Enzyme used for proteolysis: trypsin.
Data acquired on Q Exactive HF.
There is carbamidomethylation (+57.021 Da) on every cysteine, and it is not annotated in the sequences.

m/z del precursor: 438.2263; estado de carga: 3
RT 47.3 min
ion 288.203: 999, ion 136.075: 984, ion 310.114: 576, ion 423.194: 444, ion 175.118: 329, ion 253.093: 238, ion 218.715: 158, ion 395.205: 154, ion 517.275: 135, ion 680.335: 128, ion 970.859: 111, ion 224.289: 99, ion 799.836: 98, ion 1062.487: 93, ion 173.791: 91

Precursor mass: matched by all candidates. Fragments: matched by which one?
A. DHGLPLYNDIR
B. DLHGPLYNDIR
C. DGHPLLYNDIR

A = DHGLPLYNDIR. Matched b and y fragment ions: 7 for A, 5 for B and 5 for C.

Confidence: 99%
Fragment matches: 136.075 -> imm(Y), 175.118 -> y1, 253.093 -> b2, 288.203 -> y2, 310.114 -> b3, 395.205 -> a4, 423.194 -> b4, 517.275 -> y4, 680.335 -> y5